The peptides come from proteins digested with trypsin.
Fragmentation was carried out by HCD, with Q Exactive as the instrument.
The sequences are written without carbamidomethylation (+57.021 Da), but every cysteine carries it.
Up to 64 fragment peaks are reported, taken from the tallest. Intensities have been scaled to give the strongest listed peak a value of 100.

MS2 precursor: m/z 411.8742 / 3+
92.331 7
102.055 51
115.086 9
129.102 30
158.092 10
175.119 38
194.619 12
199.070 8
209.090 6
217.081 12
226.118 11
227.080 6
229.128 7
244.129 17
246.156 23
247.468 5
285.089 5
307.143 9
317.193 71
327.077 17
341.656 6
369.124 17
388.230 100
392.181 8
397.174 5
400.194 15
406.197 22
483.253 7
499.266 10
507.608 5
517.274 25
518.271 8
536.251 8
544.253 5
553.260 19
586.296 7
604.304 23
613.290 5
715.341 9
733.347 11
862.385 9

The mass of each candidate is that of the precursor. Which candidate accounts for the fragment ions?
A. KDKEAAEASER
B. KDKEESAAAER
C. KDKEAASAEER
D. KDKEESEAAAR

Answer D: KDKEESEAAAR.

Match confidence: near certain, 99%
Labelled peaks:
  102.055 E immonium
  158.092 y1-NH3+
  175.119 y1+
  194.619 y4++
  199.070 int. ES-H2O
  217.081 int. ES
  226.118 b2-H2O+
  229.128 y2-NH3+
  244.129 b2+
  246.156 y2+
  307.143 b5-NH3++
  317.193 y3+
  388.230 y4+
  406.197 p-NH3+++
  483.253 b4-H2O+
  499.266 y5-H2O+
  517.274 y5+
  544.253 y10-H2O++
  553.260 y10++
  586.296 y6-H2O+
  604.304 y6+
  715.341 y7-H2O+
  733.347 y7+
  862.385 y8+